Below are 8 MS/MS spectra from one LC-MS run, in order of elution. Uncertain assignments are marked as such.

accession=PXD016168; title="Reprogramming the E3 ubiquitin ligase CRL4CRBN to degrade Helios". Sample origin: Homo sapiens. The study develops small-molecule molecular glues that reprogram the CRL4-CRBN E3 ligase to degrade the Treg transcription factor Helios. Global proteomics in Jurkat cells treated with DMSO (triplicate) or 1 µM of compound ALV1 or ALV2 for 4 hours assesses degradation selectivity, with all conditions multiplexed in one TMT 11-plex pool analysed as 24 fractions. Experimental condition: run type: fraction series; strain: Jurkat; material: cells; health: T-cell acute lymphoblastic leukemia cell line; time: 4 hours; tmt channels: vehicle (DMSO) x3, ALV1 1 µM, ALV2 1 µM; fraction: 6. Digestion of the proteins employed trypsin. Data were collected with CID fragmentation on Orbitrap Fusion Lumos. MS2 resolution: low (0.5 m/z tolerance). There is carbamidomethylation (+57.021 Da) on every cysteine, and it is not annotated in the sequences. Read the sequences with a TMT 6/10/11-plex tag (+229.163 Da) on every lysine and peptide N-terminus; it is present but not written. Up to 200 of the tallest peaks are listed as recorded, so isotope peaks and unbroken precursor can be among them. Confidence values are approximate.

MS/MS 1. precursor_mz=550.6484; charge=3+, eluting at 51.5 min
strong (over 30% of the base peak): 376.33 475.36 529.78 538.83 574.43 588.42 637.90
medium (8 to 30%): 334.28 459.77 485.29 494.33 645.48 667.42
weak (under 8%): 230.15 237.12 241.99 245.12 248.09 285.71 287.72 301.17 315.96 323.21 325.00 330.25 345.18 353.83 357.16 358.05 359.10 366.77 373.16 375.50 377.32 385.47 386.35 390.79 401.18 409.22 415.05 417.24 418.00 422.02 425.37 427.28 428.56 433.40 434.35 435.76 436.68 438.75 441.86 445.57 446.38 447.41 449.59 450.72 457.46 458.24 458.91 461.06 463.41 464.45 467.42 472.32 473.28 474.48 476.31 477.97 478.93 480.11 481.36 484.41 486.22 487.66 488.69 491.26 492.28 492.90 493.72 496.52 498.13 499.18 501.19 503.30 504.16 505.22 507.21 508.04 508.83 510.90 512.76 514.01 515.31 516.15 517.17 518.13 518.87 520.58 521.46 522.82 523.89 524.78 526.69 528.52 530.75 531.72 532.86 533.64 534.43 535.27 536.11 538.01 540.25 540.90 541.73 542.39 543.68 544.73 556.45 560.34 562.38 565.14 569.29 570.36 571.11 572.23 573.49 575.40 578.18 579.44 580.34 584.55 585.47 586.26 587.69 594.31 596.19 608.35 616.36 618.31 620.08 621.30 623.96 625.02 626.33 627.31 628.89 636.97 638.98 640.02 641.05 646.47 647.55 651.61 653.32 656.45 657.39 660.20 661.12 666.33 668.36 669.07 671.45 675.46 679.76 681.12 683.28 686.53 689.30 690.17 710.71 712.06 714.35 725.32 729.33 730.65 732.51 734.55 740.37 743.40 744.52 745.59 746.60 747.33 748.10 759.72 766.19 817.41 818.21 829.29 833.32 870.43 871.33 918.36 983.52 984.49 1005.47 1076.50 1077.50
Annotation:
* 376.33 = y1
* 377.32 = y1 isotope
* 450.72 = b6-H2O^2
* 459.77 = b6^2
* 475.36 = y2
* 476.31 = y2 isotope
* 494.33 = b7-H2O^2
* 503.30 = b7^2
* 529.78 = b8-H2O^2
* 538.83 = b8^2
* 574.43 = y3
* 575.40 = y3 isotope
* 579.44 = b9-H2O^2
* 588.42 = b9^2
* 628.89 = b10-H2O^2
* 637.90 = b10^2
* 645.48 = y4
* 646.47 = y4 isotope
* 732.51 = y5
* 817.41 = b5
* 818.21 = b5 isotope
* 1076.50 = b8
* 1077.50 = b8 isotope
Sequence: N[Deamidated]CIAQTSAVVK
Reliability: 99%
Precursor mass error: +0.6 ppm

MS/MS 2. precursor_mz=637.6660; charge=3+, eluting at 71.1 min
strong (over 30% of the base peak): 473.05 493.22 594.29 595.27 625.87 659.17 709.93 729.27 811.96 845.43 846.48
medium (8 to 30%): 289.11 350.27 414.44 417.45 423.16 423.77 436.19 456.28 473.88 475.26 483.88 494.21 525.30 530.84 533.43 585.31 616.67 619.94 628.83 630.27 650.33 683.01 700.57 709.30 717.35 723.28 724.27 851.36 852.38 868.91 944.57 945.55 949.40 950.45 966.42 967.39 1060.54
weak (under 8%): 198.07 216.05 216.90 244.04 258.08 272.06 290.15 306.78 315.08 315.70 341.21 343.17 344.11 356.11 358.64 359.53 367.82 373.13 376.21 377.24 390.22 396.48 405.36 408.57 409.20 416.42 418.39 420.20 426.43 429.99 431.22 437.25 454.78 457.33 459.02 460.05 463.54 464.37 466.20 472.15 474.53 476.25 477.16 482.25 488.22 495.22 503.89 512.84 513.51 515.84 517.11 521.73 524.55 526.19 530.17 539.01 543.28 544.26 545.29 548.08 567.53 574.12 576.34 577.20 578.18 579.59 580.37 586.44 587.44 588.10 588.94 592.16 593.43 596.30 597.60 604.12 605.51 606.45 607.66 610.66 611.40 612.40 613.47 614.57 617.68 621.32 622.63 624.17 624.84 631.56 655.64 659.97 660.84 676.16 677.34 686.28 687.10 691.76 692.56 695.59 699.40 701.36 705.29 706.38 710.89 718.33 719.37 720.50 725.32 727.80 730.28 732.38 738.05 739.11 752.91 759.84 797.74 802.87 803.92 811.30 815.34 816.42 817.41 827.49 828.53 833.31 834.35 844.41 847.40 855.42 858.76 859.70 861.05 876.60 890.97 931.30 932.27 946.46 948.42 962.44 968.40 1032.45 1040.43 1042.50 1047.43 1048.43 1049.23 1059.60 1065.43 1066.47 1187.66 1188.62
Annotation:
* 289.11 = y2
* 343.17 = b1
* 436.19 = y3
* 456.28 = b2
* 473.05 = b7^2
* 483.88 = y8^2
* 493.22 = y4
* 525.30 = b3-H2O
* 526.19 = b3-H2O isotope
* 533.43 = y9^2
* 543.28 = b3
* 585.31 = b9-H2O^2
* 594.29 = y5
* 595.27 = y5 isotope
* 612.40 = b4-H2O
* 630.27 = b4
* 659.17 = b10^2
* 699.40 = b5-H2O
* 700.57 = b11-H2O^2
* 705.29 = y6-H2O
* 709.30 = b11^2
* 717.35 = b5
* 718.33 = b5 isotope
* 723.28 = y6
* 827.49 = b6-H2O
* 845.43 = b6
* 851.36 = y7
* 868.91 = b14^2
* 944.57 = b7
* 949.40 = y8-NH3
* 950.45 = y8-NH3 isotope
* 966.42 = y8
* 1059.60 = b8
* 1065.43 = y9
Sequence: LISSSQVDQETGFNR with an M+1 precursor
Reliability: 95%

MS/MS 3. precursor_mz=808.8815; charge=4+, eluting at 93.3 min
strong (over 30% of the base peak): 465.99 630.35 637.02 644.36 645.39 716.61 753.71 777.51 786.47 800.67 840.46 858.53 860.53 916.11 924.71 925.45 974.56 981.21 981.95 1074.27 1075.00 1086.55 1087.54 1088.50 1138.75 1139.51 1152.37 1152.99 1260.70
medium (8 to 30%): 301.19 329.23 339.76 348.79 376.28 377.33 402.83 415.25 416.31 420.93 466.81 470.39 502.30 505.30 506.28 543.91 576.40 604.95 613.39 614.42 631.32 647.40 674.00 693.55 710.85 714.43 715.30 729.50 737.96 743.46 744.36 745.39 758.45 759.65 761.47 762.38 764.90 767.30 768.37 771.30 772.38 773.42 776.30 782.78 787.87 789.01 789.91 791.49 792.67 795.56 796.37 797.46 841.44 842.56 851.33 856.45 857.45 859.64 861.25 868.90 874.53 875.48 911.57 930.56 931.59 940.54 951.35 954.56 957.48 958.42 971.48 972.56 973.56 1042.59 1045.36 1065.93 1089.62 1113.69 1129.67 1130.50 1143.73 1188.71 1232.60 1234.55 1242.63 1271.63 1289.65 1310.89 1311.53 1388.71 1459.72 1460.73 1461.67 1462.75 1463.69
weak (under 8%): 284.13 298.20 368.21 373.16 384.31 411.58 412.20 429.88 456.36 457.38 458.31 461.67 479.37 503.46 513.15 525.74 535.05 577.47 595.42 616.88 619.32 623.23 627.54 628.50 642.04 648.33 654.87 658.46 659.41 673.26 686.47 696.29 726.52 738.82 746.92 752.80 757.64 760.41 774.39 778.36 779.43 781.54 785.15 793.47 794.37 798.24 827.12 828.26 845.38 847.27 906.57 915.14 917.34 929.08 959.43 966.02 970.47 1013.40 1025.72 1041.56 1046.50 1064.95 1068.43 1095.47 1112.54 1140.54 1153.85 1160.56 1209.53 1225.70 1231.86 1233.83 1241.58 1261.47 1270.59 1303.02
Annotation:
* 301.19 = b1
* 373.16 = y3
* 415.25 = b2
* 416.31 = b2 isotope
* 465.99 = y7^2
* 502.30 = y4
* 613.39 = b4
* 614.42 = b4 isotope
* 630.35 = y5
* 714.43 = b5
* 715.30 = b5 isotope
* 716.61 = y16^3
* 767.30 = y6
* 771.30 = b6
* 772.38 = b6 isotope
* 795.56 = y12^2
* 840.46 = y20^3 or b7-H2O
* 858.53 = b7
* 859.64 = b7 isotope
* 924.71 = y14^2
* 930.56 = y7
* 940.54 = b8-NH3 or y23^3
* 957.48 = b8
* 958.42 = b8 isotope
* 981.21 = y15^2
* 1045.36 = y8
* 1046.50 = y8 isotope
* 1074.27 = y16^2
* 1086.55 = b9
* 1138.75 = y17^2
* 1152.37 = b18^2
* 1310.89 = y21^2
Sequence: ANPTTGSVEWLEEDEHYDYHQEIAR[Methyl]
Reliability: 55%
Runners-up: ANPTTGSVEWLEEDEHYDYHQE[Methyl]IAR (30%)

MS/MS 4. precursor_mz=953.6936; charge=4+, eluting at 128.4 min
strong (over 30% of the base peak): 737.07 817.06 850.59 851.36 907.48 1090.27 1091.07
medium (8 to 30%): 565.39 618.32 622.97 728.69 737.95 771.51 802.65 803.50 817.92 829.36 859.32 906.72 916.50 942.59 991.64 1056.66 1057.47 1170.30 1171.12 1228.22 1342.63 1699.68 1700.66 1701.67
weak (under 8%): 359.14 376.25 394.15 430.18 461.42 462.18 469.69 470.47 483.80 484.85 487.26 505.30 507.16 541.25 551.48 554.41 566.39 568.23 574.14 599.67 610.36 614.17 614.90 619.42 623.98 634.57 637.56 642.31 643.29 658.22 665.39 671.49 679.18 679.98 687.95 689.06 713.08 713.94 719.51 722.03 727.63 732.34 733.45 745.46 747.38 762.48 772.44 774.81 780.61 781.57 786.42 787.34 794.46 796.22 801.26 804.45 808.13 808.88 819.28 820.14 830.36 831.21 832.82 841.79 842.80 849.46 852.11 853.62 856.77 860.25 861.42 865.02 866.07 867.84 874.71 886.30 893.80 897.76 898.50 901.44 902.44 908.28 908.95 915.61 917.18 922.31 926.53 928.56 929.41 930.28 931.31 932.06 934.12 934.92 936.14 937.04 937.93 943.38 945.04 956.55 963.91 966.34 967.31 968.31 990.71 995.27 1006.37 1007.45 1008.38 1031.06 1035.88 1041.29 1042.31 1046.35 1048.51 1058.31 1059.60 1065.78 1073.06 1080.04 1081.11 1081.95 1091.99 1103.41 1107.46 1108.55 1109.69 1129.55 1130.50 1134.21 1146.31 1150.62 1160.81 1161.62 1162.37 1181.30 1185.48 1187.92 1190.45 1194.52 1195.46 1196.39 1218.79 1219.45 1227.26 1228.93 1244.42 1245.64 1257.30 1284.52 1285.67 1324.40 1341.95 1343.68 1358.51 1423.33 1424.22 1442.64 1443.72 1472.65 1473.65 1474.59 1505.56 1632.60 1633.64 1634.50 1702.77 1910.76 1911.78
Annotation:
* 376.25 = y1
* 505.30 = y2
* 565.39 = b7^2
* 618.32 = b3
* 619.42 = b3 isotope
* 622.97 = b8^2
* 642.31 = y3
* 643.29 = y3 isotope
* 737.07 = b10^2
* 802.65 = y4
* 817.06 = b11^2
* 829.36 = b5
* 830.36 = b5 isotope
* 850.59 = y12^2
* 859.32 = y5
* 860.25 = y5 isotope
* 942.59 = b14-H2O^2
* 966.34 = b6
* 967.31 = b6 isotope
* 1006.37 = y6
* 1007.45 = y6 isotope
* 1056.66 = b16^2
* 1090.27 = y17^2
* 1107.46 = y7
* 1108.55 = y7 isotope
* 1129.55 = b7
* 1130.50 = b7 isotope
* 1170.30 = y18^2
* 1194.52 = y8
* 1195.46 = y8 isotope
* 1244.42 = b8
* 1442.64 = y10
* 1443.72 = y10 isotope
* 1472.65 = b10
* 1473.65 = b10 isotope
* 1699.68 = y12
* 1700.66 = y12 isotope
Sequence: EQMPNHYDLDCPTAPIPCTFSTFGCHEK with an M+1 precursor
Reliability: 99%

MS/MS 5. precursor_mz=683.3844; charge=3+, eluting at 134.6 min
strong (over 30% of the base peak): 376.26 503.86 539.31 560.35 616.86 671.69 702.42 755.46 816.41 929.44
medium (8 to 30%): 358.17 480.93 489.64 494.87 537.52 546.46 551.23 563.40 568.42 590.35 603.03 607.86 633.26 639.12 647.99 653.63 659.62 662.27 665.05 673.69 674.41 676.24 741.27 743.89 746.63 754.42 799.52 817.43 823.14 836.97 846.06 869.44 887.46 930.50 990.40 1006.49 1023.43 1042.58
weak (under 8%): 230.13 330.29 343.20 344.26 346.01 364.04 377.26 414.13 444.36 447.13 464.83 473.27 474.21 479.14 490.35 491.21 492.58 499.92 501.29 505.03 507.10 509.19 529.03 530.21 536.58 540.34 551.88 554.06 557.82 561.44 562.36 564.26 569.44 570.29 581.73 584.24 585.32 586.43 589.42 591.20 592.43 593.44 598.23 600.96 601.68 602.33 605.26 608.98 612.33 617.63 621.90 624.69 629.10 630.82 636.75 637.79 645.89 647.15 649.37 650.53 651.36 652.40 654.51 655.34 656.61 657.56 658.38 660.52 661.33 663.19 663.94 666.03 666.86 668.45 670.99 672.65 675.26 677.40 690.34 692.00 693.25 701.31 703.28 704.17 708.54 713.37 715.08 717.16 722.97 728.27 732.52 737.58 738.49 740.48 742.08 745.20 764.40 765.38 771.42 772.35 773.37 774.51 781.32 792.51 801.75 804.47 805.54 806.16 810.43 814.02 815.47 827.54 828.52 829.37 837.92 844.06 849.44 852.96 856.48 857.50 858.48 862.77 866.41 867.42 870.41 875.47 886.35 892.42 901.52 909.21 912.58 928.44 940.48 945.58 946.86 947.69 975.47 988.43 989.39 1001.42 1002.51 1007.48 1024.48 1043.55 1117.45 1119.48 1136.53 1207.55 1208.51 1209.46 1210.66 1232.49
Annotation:
* 358.17 = b1
* 376.26 = y1
* 377.26 = y1 isotope
* 503.86 = b6^2
* 539.31 = y2
* 551.23 = b7-H2O^2 or b3-NH3
* 560.35 = b7^2
* 568.42 = b3
* 569.44 = b3 isotope
* 590.35 = y7^2
* 607.86 = b8-H2O^2
* 616.86 = b8^2
* 647.99 = y8^2
* 665.05 = b9-H2O^2
* 702.42 = y3
* 703.28 = y3 isotope
* 741.27 = y9^2
* 754.42 = b4
* 755.46 = b10^2
* 816.41 = y4
* 817.43 = y4 isotope
* 836.97 = b11^2
* 846.06 = y11^2
* 869.44 = b5
* 870.41 = b5 isotope
* 929.44 = y5
* 930.50 = y5 isotope
* 1006.49 = b6
* 1007.48 = b6 isotope
* 1042.58 = y6
* 1043.55 = y6 isotope
Sequence: QPLWN[Deamidated]HLLNYYK
Reliability: 99%
Precursor mass error: +0.8 ppm

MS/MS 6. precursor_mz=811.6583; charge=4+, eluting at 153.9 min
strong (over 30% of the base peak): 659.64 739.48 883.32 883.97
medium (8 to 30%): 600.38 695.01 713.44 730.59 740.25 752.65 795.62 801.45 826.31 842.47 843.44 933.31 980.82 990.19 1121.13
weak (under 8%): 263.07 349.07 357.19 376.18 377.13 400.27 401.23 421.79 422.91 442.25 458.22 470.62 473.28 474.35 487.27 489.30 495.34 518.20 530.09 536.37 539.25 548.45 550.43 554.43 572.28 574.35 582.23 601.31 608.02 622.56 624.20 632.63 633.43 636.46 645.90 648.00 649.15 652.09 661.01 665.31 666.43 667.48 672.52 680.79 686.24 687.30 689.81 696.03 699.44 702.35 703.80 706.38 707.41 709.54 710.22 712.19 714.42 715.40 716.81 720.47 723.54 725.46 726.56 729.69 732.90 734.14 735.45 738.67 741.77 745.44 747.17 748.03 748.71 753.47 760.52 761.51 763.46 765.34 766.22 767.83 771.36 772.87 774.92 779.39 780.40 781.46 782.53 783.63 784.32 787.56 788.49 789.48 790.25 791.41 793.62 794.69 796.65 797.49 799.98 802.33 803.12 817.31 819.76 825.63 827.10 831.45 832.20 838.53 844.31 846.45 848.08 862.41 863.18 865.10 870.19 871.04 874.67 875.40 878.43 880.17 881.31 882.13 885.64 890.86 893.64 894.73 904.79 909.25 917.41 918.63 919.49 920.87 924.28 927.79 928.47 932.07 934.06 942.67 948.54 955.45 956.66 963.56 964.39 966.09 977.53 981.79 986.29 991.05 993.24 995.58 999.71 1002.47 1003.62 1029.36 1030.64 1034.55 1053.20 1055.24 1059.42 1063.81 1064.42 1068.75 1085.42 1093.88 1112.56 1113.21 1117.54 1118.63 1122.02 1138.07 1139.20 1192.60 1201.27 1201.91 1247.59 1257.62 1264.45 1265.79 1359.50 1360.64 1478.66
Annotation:
* 400.27 = b2
* 401.23 = y3
* 487.27 = b3
* 600.38 = b4
* 601.31 = b4 isotope
* 659.64 = y9^2
* 695.01 = y10^2
* 713.44 = b5
* 714.42 = b5 isotope
* 739.48 = b11^2
* 752.65 = y11^2
* 801.45 = y18^3
* 826.31 = y12^2
* 842.47 = b6
* 843.44 = b6 isotope
* 883.32 = y13^2
* 933.31 = y14^2
* 990.19 = y15^2
* 1002.47 = b7
* 1117.54 = b8
* 1118.63 = b8 isotope
* 1121.13 = y17^2
* 1360.64 = b10-H2O
Sequence: AVSIIECDM[Oxidation]NVDFDAPLGYKEPER with an M+1 precursor
Reliability: 99%

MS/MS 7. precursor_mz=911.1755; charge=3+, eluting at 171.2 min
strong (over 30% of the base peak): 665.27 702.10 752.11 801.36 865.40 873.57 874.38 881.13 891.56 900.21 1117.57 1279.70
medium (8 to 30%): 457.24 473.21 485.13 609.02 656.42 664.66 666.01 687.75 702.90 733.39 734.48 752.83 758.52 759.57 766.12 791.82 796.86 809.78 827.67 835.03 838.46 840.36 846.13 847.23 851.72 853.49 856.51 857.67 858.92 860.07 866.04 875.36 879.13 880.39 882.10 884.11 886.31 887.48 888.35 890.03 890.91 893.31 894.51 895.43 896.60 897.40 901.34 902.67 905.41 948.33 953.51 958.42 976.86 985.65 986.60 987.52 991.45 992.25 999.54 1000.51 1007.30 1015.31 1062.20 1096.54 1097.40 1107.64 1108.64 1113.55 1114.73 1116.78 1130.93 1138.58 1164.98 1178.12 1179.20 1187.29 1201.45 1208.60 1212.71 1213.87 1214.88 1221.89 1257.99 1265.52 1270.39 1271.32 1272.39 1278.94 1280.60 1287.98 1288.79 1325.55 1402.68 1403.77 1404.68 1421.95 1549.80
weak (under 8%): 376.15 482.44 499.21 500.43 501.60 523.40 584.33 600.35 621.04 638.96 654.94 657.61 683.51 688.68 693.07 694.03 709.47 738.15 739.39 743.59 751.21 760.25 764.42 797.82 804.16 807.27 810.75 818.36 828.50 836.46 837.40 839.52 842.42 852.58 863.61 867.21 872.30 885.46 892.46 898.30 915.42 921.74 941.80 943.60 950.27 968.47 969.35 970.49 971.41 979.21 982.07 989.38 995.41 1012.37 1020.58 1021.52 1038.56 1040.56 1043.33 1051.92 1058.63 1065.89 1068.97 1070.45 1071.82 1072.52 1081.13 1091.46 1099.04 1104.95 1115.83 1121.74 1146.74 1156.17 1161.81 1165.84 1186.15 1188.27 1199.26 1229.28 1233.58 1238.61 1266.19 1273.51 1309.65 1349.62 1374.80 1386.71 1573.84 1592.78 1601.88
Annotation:
* 376.15 = y3
* 499.21 = b2
* 523.40 = y4
* 609.02 = b8^2
* 665.27 = y11^2
* 702.10 = b10^2
* 709.47 = b4
* 733.39 = y6
* 801.36 = b12^2
* 856.51 = b5
* 865.40 = b13^2
* 873.57 = y15^2
* 985.65 = b6
* 986.60 = b6 isotope
* 999.54 = b15^2
* 1116.78 = y19^2
* 1178.12 = b18^2
* 1221.89 = b19^2
* 1278.94 = b20^2
* 1402.68 = b10
Sequence: LRPLFEACGEVVQIRPIFSNR with an M+1 precursor
Reliability: 99%

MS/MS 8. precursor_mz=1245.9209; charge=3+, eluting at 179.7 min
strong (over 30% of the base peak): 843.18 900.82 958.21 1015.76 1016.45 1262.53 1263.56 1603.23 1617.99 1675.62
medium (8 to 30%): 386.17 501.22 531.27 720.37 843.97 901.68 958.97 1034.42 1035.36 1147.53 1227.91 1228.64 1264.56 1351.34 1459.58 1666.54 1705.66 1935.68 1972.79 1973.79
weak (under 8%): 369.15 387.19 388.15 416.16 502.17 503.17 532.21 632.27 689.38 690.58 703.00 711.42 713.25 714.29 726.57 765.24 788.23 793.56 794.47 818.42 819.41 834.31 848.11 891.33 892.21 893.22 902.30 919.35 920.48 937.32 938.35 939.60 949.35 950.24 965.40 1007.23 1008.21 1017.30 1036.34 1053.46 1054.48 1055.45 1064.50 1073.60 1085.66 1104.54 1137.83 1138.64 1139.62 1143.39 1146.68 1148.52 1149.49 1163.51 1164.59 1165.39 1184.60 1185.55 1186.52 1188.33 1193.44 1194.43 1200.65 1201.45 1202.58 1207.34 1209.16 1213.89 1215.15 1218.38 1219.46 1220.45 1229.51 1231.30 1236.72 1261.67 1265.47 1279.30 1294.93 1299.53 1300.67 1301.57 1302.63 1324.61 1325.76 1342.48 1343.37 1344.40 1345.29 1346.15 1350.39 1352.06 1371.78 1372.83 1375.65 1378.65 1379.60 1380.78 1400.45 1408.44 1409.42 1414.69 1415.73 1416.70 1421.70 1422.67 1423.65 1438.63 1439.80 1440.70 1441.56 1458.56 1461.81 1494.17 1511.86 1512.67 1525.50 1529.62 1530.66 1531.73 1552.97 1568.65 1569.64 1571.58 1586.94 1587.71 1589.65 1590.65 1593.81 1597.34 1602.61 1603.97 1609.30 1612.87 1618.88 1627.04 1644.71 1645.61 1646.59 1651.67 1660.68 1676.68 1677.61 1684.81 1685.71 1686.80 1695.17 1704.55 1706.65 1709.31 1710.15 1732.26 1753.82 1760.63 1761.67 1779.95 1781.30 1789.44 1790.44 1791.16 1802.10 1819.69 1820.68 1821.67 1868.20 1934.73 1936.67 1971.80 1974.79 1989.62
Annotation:
* 369.15 = y4-NH3
* 386.17 = y4
* 387.19 = y4 isotope
* 416.16 = b2
* 501.22 = y5
* 502.17 = y5 isotope
* 531.27 = b3
* 532.21 = b3 isotope
* 632.27 = b4
* 689.38 = b5
* 713.25 = y7
* 720.37 = y13^2
* 818.42 = b6
* 843.18 = y15^2
* 900.82 = y16^2 or y24^3
* 919.35 = b7
* 958.21 = y17^2
* 1015.76 = y18^2 or y27^3
* 1016.45 = b8-H2O or b17-H2O^2
* 1034.42 = b8
* 1035.36 = b8 isotope
* 1147.53 = b9
* 1227.91 = y22-H2O^2 or y22-NH3^2
* 1262.53 = b10
* 1263.56 = b10 isotope
* 1421.70 = y13-NH3
* 1422.67 = y13-NH3 isotope
* 1438.63 = y13
* 1684.81 = y15
* 1819.69 = b15
* 1820.68 = b15 isotope
* 1934.73 = b16
Sequence: SVDTGETDIDPVMDDDDVFPPYVLRPDDGGPR with an M+2 precursor
Reliability: 99%